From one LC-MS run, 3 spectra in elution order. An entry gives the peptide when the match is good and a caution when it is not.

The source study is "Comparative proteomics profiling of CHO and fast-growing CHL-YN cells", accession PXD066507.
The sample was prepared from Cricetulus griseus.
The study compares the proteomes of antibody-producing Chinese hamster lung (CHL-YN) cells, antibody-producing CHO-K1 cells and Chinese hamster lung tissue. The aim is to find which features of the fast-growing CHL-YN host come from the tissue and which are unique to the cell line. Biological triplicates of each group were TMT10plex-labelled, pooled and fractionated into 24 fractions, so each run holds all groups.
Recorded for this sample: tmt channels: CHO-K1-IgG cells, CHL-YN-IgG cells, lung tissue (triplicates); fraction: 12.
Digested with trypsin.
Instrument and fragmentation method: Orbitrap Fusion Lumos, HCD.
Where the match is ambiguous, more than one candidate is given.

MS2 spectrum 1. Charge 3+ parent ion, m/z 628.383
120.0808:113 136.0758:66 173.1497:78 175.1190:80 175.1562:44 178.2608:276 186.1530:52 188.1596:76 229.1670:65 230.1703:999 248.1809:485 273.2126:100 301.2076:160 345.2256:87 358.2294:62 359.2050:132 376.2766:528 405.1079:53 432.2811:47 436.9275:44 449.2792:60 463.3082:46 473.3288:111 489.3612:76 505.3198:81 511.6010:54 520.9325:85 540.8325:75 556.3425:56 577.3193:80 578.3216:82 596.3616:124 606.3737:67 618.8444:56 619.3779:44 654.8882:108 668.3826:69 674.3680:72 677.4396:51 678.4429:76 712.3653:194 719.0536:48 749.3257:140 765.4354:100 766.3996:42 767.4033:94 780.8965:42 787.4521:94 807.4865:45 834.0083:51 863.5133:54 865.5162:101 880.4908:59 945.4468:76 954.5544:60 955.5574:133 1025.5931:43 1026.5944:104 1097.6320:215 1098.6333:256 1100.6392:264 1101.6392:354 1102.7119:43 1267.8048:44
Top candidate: not identified

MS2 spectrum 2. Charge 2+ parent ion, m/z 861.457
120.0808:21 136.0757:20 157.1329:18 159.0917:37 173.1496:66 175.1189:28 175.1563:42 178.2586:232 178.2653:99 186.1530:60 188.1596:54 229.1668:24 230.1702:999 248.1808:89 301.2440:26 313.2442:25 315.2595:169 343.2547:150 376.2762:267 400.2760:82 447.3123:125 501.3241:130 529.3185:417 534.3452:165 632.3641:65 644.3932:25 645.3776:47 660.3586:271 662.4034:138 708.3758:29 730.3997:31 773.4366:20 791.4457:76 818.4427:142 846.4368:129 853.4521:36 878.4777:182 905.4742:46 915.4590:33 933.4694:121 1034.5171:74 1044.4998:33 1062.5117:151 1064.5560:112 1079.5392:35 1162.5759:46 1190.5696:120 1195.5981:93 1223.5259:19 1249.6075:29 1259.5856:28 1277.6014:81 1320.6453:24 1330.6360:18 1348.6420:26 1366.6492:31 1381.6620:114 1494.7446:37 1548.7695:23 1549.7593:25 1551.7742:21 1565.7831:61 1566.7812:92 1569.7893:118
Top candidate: not identified

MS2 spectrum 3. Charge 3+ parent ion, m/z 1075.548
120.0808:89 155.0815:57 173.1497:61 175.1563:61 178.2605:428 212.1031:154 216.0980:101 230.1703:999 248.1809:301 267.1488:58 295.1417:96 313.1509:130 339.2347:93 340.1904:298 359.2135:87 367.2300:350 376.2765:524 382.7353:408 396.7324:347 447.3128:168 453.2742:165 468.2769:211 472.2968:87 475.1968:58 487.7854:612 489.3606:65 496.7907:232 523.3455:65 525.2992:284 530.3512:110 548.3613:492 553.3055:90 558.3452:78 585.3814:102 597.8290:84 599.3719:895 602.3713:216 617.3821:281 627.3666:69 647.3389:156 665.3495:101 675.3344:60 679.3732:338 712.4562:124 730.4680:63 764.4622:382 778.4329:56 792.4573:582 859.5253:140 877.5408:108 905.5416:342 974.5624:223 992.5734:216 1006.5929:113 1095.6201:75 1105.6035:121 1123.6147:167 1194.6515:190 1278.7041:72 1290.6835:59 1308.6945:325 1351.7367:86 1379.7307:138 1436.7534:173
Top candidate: no confident match